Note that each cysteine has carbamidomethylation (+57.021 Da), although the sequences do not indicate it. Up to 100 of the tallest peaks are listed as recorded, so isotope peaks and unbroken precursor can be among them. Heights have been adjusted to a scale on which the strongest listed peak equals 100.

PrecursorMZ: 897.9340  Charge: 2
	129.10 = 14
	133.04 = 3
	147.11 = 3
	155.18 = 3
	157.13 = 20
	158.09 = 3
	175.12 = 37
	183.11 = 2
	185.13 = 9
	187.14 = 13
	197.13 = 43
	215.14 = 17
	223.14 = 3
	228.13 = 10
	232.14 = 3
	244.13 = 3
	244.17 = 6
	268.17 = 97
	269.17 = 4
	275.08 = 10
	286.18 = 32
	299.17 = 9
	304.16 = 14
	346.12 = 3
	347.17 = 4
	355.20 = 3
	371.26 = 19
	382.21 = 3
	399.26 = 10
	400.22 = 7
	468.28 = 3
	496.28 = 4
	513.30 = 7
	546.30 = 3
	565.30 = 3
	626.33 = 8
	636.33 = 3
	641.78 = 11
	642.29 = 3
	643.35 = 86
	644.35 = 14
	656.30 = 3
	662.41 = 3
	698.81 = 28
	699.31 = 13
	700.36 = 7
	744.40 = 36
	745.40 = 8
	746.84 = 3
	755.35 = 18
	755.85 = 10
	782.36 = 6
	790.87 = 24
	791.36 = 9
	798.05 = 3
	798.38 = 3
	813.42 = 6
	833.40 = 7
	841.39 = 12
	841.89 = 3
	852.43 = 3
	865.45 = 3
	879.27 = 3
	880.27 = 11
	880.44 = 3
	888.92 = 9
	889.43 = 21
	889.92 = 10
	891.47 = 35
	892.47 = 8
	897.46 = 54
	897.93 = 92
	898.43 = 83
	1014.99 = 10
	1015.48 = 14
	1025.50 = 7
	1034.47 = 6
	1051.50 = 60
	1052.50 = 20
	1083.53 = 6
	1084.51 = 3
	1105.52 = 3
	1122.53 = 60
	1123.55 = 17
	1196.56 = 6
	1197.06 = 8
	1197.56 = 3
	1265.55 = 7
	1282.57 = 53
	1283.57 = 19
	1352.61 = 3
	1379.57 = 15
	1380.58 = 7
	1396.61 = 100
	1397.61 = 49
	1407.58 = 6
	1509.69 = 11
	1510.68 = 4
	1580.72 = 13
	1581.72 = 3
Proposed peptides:
1) LTAINCACFTPNKER 0.99
Theoretical neutral mass: 1793.8553 Da
Mass error: -1.0 ppm
Explained intensity: 84%
Cleavages seen: 13 of 14
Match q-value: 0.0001
Protein: 2-hydroxyglutaryl-CoA dehydratase, D-component (Moth_1418, Q2RIK8)
Location: 349-363
Species: Moorella thermoacetica
Measured neutral mass: 1793.853 Da
Order taken from the database: N12-K13
Annotation: 175.12 (y1), 304.16 (y2), 546.30 (y4), 643.35 (y5), 744.40 (y6), 891.47 (y7), 1051.50 (y8), 1122.53 (y9), 1282.57 (y10), 641.78 (y10++), 1396.61 (y11), 698.81 (y11++), 1509.69 (y12), 755.35 (y12++), 1580.72 (y13), 790.87 (y13++), 841.39 (y14++), 215.14 (b2), 286.18 (b3), 399.26 (b4), 513.30 (b5), 158.09 (y1-NH3), 626.33 (y5-NH3), 1034.47 (y8-NH3), 1105.52 (y9-NH3), 1265.55 (y10-NH3), 1379.57 (y11-NH3), 746.84 (y12-NH3++), 782.36 (y13-NH3++), 197.13 (b2-H2O), 268.17 (b3-H2O), 496.28 (b5-NH3), 656.30 (b6-NH3), 187.14 (a2), 371.26 (a4), 888.92 (precursor-H2O++), 897.93 (precursor++), 157.13 (internal AI-CO), 185.13 (internal AI), 228.13 (internal IN), 275.08 (internal NC), 299.17 (internal AIN), 346.12 (internal NCA), 400.22 (internal TAIN), 133.04 (Imm-C(cam)), 269.17 (b3-H2O isotope), 642.29 (y10++ isotope), 644.35 (y5 isotope), 699.31 (y11++ isotope), 745.40 (y6 isotope), 755.85 (y12++ isotope), 791.36 (y13++ isotope), 841.89 (y14++ isotope), 892.47 (y7 isotope), 898.43 (precursor++ isotope), 1052.50 (y8 isotope), 1123.55 (y9 isotope), 1283.57 (y10 isotope), 1380.58 (y11-NH3 isotope), 1397.61 (y11 isotope), 1510.68 (y12 isotope), 1581.72 (y13 isotope)

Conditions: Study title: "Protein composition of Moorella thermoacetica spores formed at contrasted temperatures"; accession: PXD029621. The biological source of the sample is Moorella thermoacetica ATCC 39073. Conditions of this sample: strain: ATCC 39073; material: spores; treatment: sporulation at 55 °C; medium: meat liver agar; extract: total spore protein extract. Cleavage enzyme: trypsin. Acquisition details: instrument Exactive Plus, fragmentation HCD.